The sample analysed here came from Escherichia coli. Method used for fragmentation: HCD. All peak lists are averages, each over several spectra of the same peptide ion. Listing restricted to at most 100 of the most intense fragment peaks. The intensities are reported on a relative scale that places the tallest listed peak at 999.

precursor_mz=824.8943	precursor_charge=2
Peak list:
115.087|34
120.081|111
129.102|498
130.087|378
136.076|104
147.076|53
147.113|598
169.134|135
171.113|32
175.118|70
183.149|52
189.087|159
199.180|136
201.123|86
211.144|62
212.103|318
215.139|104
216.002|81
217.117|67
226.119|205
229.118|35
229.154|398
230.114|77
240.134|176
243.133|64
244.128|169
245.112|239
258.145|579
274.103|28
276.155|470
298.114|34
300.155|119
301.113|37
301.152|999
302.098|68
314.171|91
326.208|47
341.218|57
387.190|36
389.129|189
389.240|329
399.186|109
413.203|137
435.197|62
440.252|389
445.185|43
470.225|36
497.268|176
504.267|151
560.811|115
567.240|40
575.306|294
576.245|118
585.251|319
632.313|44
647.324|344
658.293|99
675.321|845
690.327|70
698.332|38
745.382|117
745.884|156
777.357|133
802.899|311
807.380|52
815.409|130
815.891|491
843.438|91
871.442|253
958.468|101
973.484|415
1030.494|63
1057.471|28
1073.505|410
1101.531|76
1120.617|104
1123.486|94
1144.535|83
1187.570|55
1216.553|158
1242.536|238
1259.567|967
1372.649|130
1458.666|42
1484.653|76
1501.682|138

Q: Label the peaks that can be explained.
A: 120.081 F immonium; 129.102 y1-H2O; 130.087 y1-NH3; 147.113 y1; 258.145 y2-H2O; 274.103 int. SDA; 276.155 y2; 298.114 b2-H2O; 300.155 int. ADI; 302.098 int. DAD; 389.129 int. SDAD; 389.240 y3; 399.186 int. PVSD; 435.197 a3; 445.185 b3-H2O; 470.225 int. PVSDA; 504.267 y4; 575.306 y5; 585.251 int. PVSDAD; 658.293 b5-H2O; 690.327 y6; 745.382 y13²⁺; 745.884 y13²⁺+i; 777.357 y7; 815.891 precursor-H2O²⁺; 973.484 y9; 1242.536 b11-H2O; 1484.653 b13-H2O

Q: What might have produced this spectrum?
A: D(+43.99)RFNVPVSDADIEK
Reliability: 99%
Close rivals: none

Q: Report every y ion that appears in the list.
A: y1, y2, y3, y4, y5, y6, y7, y9 and y13.